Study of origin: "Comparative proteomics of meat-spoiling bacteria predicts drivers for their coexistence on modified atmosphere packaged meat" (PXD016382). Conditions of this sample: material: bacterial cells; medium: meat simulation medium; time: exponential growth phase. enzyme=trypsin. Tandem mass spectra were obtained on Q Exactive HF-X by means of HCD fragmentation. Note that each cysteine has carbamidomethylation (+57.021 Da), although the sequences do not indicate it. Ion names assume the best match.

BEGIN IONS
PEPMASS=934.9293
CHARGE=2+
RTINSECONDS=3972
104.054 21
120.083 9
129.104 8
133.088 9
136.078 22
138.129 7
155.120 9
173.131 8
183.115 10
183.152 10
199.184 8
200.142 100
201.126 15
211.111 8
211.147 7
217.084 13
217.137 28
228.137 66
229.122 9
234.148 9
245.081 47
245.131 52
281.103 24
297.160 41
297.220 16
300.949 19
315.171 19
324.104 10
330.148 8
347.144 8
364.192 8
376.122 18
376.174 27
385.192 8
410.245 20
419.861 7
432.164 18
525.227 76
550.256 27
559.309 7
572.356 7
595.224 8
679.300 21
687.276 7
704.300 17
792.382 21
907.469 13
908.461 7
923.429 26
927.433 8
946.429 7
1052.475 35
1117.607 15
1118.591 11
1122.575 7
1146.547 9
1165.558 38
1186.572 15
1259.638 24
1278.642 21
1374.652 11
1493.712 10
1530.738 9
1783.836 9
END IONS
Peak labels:
- y2 +SK, 234.148
- y5 +SND, 550.256
- y6 +E, 679.300
- y7 +L, 792.382
- y8 +M, 923.429
- y9 +E, 1052.475
- y10 +L, 1165.558
- y11 +L, 1278.642
- y13 +SQ, 1493.712
- b2 +DE, 245.081
- b3 +M, 376.122
- b6 +SQL, 704.300
- b8 +LE, 946.429
- y1-H2O, 129.104
- b6-NH3, 687.276
- a2, 217.084
- int(MSQ), 347.144
- Imm-M, 104.054
Proposed sequence: DEMSQLLEMLESNDSK, probability 99%
Mods: none
Elemental formula: C75H125N19O32S2
Backbone bonds with an ion: 10 of 15
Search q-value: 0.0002
Neutral mass: 1867.844 Da